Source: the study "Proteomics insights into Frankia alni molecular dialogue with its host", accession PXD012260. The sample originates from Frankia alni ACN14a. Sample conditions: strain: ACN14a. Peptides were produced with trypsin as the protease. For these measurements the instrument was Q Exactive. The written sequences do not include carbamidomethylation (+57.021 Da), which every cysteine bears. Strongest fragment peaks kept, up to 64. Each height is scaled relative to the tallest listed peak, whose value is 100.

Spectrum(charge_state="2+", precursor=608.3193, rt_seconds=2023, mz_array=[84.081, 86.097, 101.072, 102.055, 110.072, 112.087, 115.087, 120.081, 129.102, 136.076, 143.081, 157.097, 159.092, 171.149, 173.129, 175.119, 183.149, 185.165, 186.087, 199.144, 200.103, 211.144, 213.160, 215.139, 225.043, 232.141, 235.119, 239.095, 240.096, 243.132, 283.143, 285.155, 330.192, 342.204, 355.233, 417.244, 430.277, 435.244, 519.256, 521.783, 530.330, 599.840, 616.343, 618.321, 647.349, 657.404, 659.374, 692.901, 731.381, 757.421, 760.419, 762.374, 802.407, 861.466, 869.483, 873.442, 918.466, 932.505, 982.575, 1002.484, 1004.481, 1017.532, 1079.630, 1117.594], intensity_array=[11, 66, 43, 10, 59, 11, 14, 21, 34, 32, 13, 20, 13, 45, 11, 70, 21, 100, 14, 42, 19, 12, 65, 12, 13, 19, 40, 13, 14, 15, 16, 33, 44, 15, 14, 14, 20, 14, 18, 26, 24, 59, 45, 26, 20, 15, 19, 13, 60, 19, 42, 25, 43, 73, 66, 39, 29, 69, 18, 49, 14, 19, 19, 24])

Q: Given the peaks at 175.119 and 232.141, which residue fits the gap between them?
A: Subtraction gives 57.022, which matches the residue mass of glycine (G) (57.021).

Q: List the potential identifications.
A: AAGADVLVTADGR
Assignment confidence: 99%
Next best: none found

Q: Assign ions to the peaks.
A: 86.097 [immonium L/I], 112.087 [immonium R-17], 115.087 [a2], 143.081 [b2], 175.119 [y1], 200.103 [b3], 232.141 [y2], 519.256 [y5], 618.321 [y6]
Further peaks fit a co-eluting peptide: VGQATTELLER, charge 2, m/z 608.83; its peaks: 157.097 [b2], 285.155 [b3], 417.244 [y3], 530.330 [y4], 659.374 [y5], 760.419 [y6], 861.466 [y7], 932.505 [y8], 1117.594 [y10]